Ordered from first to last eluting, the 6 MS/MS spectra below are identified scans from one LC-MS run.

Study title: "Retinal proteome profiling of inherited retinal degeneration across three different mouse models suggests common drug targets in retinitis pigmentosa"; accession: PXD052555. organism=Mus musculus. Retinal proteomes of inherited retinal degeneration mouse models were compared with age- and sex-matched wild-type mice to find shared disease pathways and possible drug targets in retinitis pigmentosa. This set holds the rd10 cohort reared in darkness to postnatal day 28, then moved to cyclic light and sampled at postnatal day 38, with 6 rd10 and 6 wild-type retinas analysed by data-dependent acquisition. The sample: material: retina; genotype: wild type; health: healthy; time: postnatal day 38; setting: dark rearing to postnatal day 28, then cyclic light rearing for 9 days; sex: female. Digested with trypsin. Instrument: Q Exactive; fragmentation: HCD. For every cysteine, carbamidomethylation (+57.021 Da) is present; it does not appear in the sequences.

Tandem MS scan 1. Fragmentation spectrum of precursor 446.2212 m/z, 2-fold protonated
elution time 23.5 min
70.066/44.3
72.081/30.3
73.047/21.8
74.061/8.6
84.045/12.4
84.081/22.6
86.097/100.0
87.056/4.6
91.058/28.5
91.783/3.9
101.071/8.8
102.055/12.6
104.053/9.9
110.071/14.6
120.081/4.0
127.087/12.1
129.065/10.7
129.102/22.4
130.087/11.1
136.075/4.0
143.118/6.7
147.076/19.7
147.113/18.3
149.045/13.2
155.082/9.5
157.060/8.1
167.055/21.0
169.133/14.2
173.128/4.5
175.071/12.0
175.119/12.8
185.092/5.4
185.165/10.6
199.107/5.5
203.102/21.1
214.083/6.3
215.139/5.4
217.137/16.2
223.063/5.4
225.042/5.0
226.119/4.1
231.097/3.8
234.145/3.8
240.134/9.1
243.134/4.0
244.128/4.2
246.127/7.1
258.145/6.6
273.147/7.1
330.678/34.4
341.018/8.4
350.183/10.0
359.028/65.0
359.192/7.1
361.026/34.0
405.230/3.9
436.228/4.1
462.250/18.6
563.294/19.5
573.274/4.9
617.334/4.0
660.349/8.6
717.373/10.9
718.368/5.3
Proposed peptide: SSGPTGMVR - 99%
Source protein: APC membrane recruitment protein 2 (Amer2, Q8CCJ4)
Fragment matches:
70.066 → P immonium
330.678 → y6++
72.081 → V immonium
147.076 → a2
563.294 → y5
462.250 → y4
175.119 → y1
175.071 → b2
717.373 → y7
350.183 → y7-H2O++
104.053 → M immonium
660.349 → y6
74.061 → T immonium
157.060 → b2-H2O
273.147 → y5-H2O++
359.192 → y7++
214.083 → b3-H2O
405.230 → y3

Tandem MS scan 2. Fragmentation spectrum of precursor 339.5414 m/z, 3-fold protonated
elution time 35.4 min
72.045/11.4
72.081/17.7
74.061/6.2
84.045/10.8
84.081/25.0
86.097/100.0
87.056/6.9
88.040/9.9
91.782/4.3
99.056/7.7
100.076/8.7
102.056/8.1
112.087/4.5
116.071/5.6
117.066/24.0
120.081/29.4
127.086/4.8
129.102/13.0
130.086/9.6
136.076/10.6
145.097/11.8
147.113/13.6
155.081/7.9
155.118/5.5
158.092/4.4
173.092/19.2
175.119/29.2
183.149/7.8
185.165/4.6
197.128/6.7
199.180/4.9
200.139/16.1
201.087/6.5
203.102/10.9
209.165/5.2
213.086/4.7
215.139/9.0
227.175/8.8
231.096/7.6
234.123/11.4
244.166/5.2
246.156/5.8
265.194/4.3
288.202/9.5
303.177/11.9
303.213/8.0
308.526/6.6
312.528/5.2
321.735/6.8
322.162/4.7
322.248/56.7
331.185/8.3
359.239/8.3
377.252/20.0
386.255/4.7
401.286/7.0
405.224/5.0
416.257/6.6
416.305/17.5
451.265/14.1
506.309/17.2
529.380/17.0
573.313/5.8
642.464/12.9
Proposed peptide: DTASLLKIR - 99%
Source protein: Ankyrin repeat domain-containing protein 26 (Ankrd26, Q811D2)
Fragment matches:
86.097 → L/I immonium
175.119 → y1
84.081 → K-NH3 immonium
529.380 → y4
200.139 → y3-NH3++
642.464 → y5
88.040 → a1
288.202 → y2
321.735 → y5++
74.061 → T immonium
112.087 → R-NH3 immonium
158.092 → y1-NH3
265.194 → y4++

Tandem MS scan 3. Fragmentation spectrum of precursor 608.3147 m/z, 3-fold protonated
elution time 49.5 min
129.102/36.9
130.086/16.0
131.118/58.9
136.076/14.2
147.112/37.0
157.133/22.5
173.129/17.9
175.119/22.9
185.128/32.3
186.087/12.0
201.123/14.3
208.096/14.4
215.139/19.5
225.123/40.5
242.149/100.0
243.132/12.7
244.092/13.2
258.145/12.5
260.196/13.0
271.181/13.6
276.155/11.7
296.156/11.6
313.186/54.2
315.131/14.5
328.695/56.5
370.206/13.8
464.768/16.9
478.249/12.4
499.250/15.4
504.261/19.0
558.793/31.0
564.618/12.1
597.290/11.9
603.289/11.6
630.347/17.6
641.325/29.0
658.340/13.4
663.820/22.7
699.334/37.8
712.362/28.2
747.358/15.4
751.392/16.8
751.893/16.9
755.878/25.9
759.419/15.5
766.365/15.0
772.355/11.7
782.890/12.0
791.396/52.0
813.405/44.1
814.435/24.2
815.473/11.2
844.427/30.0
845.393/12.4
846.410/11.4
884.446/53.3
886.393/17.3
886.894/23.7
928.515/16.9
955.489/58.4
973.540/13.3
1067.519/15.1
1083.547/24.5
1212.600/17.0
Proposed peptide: LQALANEQAATAHEVEK - 99%
Source protein: Kinectin 1 (Ktn1, F8VQC7)
Fragment matches:
242.149 → b2
955.489 → y9
313.186 → b3
884.446 → y8
791.396 → y15++
813.405 → y7
225.123 → b2-NH3
699.334 → y13++
147.112 → y1
129.102 → y1-H2O
185.128 → int. AL
641.325 → y5
712.362 → y6
755.878 → y14++
1083.547 → y10
663.820 → y12++
157.133 → int. AL-CO
504.261 → y4
130.086 → y1-NH3
747.358 → y14-NH3++
315.131 → int. ANE
370.206 → int. ALAN
244.092 → int. NE
258.145 → y2-H2O
478.249 → y9++
186.087 → int. AN
782.890 → y15-NH3++
276.155 → y2

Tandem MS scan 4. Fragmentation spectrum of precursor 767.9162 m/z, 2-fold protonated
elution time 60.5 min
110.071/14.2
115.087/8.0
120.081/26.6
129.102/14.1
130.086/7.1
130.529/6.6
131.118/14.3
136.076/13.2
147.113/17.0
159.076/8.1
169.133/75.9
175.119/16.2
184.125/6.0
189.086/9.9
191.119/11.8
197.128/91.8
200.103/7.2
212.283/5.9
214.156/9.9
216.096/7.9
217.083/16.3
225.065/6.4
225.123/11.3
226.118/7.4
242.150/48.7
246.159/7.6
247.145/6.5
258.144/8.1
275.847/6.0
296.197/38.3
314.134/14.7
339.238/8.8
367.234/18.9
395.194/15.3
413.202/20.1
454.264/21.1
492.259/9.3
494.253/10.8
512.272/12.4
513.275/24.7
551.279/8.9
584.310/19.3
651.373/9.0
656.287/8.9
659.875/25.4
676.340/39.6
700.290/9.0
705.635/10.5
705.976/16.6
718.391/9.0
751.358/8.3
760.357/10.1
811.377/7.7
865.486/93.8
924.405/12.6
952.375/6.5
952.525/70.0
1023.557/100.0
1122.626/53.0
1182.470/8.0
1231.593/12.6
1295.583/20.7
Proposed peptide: SEPVVASPALAGPSPR - 99%
Source protein: Photoreceptor-specific nuclear receptor (Nr2e3, Q9QXZ7)
Fragment matches:
1023.557 → y11
865.486 → y9
197.128 → int. PV
169.133 → int. PV-CO
952.525 → y10
1122.626 → y12
242.150 → int. LAG
296.197 → int. PVV
659.875 → y14++
513.275 → y5
454.264 → int. PVVAS
413.202 → b4
584.310 → y6
367.234 → int. PVVA
217.083 → b2
175.119 → y1
395.194 → b4-H2O
314.134 → b3
512.272 → b5
494.253 → b5-H2O
189.086 → a2
159.076 → int. AS
258.144 → int. VAS
226.118 → int. AGP

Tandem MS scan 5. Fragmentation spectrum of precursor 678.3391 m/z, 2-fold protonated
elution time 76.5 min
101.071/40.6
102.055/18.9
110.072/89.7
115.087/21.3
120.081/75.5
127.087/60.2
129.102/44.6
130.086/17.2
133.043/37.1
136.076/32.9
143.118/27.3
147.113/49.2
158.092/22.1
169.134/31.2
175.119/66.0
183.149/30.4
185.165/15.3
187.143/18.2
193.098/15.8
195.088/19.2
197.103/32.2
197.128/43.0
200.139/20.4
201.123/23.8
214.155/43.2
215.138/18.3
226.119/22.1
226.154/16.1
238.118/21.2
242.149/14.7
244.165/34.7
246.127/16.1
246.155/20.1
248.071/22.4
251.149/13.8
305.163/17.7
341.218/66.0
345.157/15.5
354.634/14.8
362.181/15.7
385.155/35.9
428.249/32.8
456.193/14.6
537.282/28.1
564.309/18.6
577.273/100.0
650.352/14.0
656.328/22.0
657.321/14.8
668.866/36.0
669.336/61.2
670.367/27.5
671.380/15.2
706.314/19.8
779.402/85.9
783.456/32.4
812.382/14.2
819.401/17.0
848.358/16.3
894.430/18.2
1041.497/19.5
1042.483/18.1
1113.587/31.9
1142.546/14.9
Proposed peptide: GRTFDEIASGFR - 99%
Source protein: Solute carrier family 2, facilitated glucose transporter member 1 (Slc2a1, P17809)
Fragment matches:
577.273 → b5
779.402 → y7
120.081 → F immonium
175.119 → y1
669.336 → precursor-H2O++
197.103 → b2-NH3
537.282 → y5
158.092 → y1-NH3
706.314 → b6
1041.497 → y9
102.055 → E immonium
894.430 → y8
305.163 → y2-NH3
819.401 → b7
362.181 → y3-NH3
1142.546 → y10

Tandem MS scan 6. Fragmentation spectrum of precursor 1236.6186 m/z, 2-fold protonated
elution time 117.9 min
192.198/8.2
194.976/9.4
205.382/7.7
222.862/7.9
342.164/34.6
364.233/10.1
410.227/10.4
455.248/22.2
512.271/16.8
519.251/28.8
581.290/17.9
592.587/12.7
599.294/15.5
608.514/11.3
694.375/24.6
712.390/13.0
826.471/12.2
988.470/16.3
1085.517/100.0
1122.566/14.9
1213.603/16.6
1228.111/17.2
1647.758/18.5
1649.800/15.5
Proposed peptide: [Acetyl]-ADLLGSILSSMEKPPSLGDQESR - 99%
Source protein: Sperm-associated antigen 7 (Spag7, Q7TNE3)
Fragment matches:
1085.517 → y10
342.164 → b3
519.251 → y4
694.375 → b7-H2O
455.248 → b4
1647.758 → y15
581.290 → b6-H2O
1228.111 → precursor-NH3++
512.271 → b5
1213.603 → y11
988.470 → y9
599.294 → b6
1122.566 → y21++
712.390 → b7